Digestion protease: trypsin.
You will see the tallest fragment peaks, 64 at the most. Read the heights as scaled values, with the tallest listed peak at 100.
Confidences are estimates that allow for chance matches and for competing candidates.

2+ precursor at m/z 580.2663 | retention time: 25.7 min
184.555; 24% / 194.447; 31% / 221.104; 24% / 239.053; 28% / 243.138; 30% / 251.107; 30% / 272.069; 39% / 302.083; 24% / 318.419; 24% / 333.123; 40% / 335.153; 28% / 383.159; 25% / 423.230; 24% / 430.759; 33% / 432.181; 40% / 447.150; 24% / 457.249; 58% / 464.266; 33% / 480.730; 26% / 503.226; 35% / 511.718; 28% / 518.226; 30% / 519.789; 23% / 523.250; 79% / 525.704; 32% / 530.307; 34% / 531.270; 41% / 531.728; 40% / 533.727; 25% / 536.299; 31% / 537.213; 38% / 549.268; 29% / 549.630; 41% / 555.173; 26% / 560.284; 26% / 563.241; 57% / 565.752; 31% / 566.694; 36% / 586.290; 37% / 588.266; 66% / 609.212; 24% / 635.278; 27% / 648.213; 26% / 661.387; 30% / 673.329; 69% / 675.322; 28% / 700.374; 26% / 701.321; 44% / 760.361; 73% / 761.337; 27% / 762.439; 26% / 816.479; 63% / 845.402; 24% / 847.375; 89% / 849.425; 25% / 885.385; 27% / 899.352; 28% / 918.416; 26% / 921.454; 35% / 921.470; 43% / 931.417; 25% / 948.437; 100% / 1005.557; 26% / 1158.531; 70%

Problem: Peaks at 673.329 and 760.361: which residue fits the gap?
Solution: The residue matching the gap of 87.032 is serine (S), residue mass 87.032.

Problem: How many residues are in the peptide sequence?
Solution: 10 residues in total.

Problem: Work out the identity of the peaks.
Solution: y3 +FYK (457.249) | y4 +E (586.290) | y5 +S (673.329) | y6 +S (760.361) | y7 +S (847.375) | y8 +T (948.437) | y9++ +P (523.250) | y8-NH3 (931.417) | b4-NH3 (383.159)

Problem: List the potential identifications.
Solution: NPTSSSEFYK - almost certain